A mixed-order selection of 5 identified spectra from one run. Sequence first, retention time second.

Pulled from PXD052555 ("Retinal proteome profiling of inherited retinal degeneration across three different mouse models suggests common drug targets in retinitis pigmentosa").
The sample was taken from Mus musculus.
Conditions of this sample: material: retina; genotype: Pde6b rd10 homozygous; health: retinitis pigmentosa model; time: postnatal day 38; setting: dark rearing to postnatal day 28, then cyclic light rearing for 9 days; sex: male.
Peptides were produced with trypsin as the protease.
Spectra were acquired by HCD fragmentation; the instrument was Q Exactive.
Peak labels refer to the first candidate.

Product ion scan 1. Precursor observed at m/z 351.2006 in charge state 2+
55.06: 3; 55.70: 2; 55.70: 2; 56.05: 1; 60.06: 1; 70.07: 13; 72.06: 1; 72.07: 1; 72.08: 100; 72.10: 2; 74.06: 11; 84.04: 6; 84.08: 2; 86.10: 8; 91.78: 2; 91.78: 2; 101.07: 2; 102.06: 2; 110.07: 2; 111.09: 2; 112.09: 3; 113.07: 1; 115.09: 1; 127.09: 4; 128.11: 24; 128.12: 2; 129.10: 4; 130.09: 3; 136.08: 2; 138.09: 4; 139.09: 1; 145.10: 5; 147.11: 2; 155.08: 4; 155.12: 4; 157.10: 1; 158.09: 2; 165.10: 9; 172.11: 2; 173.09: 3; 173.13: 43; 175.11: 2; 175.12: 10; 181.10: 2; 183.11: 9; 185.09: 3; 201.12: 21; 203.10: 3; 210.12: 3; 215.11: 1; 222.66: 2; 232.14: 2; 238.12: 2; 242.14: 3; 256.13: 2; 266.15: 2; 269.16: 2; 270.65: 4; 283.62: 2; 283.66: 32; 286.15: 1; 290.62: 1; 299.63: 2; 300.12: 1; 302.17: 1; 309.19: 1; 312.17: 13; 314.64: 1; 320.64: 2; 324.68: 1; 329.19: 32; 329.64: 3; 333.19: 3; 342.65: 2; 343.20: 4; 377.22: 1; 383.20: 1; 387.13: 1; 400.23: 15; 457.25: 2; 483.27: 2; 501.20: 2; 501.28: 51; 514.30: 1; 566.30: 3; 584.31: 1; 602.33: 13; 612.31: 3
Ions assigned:
ion	m/z
y1	175.12
y2	232.14
y3	329.19
y4	400.23
y5	501.28
y6	602.33
b2	201.12
b3	302.17
y1-NH3	158.09
y2-NH3	215.11
y3-NH3	312.17
y4-NH3	383.20
y5-H2O	483.27
y5-H2O²⁺	242.14
y6-H2O	584.31
b2-H2O	183.11
a2	173.13
int PG-CO	127.09
int TA-CO	145.10
int PG	155.08
int TA	173.09
int TT-CO	175.11
int TT-H2O	185.09
int TT	203.10
imm P	70.07
imm V	72.08
imm T	74.06
imm R-NH3	112.09
Putative peptide: VTTAPGR - 99%
tR = 9.5 min

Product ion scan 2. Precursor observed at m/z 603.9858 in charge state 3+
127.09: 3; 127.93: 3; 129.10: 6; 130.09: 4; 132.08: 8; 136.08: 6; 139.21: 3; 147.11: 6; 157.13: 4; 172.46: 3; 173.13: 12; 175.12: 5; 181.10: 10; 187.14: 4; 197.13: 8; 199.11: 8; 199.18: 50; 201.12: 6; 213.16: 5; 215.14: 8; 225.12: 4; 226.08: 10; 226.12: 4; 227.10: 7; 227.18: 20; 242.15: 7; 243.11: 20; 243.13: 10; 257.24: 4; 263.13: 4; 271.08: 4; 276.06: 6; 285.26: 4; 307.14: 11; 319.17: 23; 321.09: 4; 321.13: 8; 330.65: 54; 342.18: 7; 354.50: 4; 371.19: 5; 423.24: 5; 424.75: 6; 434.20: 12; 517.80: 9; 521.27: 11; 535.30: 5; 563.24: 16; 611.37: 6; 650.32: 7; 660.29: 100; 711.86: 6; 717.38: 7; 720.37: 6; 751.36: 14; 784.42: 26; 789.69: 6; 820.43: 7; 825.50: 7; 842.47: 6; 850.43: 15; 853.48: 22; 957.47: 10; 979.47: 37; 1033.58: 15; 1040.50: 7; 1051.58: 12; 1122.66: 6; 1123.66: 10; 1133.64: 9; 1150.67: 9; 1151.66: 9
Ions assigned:
ion	m/z
y1	175.12
y3	319.17
y4	434.20
y5	563.24
y6	660.29
y6²⁺	330.65
y9	957.47
y14²⁺	784.42
b2	243.11
b3	342.18
b5	611.37
b7	853.48
b9	1051.58
b10	1150.67
b2-NH3	226.08
b9-H2O	1033.58
b10-NH3	1133.64
a10	1122.66
int TV-CO	173.13
int PT-H2O	181.10
int VP	197.13
int PT	199.11
int TV	201.12
int VL	213.16
int LE-CO	215.14
int LE-H2O	225.12
int EP	227.10
int LE	243.13
b10 M+1	1151.66
Putative peptide: NQVLRLEPTVPEDSGR - 99%
Further peaks fit a co-eluting peptide: LIEVTETIC(+57.02)K (2+), giving y1 147.11, b2 227.18, y2 307.14, y4 521.27, y5 650.32, y6 751.36, y7 850.43, y8 979.47
tR = 68.1 min

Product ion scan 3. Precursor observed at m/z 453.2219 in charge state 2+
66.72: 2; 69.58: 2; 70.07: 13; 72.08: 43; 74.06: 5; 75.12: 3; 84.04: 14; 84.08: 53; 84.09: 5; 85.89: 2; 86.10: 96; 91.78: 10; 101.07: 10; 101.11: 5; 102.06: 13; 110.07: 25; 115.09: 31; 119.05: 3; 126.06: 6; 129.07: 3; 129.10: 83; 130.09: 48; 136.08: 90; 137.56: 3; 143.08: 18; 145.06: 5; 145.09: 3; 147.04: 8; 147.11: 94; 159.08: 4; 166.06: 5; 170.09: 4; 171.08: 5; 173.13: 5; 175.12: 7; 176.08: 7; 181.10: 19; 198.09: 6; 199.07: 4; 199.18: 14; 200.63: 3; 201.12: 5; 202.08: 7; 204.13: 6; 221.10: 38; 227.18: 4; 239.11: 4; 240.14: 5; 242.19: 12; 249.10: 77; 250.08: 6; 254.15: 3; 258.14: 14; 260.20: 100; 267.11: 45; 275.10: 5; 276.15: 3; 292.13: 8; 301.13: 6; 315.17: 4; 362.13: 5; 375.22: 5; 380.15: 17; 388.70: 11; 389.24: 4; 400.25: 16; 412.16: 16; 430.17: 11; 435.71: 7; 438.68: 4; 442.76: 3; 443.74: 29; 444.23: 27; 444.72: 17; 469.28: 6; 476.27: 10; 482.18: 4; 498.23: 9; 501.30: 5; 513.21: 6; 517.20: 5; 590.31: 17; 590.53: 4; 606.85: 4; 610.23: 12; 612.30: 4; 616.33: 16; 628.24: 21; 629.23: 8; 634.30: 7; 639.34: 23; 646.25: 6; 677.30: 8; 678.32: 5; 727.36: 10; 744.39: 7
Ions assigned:
ion	m/z
y1	147.11
y2	260.20
y3	375.22
y4	476.27
y5	639.34
y6²⁺	388.70
b2	267.11
b3	430.17
b5	646.25
y1-H2O	129.10
y1-NH3	130.09
y2-H2O	242.19
b2-H2O	249.10
b3-H2O	412.16
b5-H2O	628.24
a1	102.06
a2	239.11
int HY	301.13
int YTD-H2O	362.13
int YTD	380.15
int HYTD	517.20
imm T	74.06
imm E-H2O	84.04
imm K-NH3	84.08
imm L/I	86.10
imm K	101.11
imm H	110.07
imm Y	136.08
Putative peptide: EHYTDLK - 99%
tR = 21.2 min

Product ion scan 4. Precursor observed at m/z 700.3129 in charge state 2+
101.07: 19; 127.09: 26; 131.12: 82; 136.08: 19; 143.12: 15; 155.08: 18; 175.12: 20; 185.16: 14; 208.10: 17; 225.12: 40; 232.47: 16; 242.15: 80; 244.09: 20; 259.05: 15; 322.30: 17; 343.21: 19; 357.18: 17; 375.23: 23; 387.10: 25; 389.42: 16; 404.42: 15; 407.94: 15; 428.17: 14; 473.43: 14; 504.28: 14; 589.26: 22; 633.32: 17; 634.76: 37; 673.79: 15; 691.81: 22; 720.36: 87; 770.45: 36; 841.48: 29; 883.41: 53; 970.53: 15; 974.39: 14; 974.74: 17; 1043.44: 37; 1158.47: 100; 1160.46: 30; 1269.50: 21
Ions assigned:
ion	m/z
y1	175.12
y3	375.23
y4	504.28
y5	633.32
y6	720.36
y7	883.41
y8	1043.44
y9	1158.47
b2	242.15
b3	357.18
y10-NH3	1269.50
y10-H2O²⁺	634.76
b2-NH3	225.12
parent-NH3²⁺	691.81
int QD	244.09
imm Q	101.07
imm Y	136.08
Putative peptide: IQDC(+57.02)YSEESIR - 99%
Further peaks fit a co-eluting peptide: GPGSEEAATAALPAR (2+), giving b2 155.08, y3 343.21, y8 770.45, y9 841.48, y10 970.53
tR = 49.4 min

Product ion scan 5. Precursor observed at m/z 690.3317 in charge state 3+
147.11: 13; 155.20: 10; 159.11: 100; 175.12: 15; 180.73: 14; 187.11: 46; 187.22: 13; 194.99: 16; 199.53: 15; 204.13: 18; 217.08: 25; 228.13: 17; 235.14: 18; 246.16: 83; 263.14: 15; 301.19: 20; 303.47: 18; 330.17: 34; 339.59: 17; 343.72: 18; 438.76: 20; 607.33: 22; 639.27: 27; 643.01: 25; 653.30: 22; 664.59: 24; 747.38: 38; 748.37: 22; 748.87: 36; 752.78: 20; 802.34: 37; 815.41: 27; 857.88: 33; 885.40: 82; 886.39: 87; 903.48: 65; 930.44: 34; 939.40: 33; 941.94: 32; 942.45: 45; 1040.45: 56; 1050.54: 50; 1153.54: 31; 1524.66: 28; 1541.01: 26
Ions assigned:
ion	m/z
y1	175.12
y2	246.16
y5	639.27
y6	802.34
y7	939.40
y8	1040.45
y9	1153.54
y12²⁺	748.37
y15²⁺	885.40
y16²⁺	941.94
b2	187.11
a2	159.11
int IGG	228.13
y12²⁺ M+1	748.87
y16²⁺ M+1	942.45
Putative peptide: SVIGGC(+57.02)TQLLTHYYDDAR - 99%
tR = 98.2 min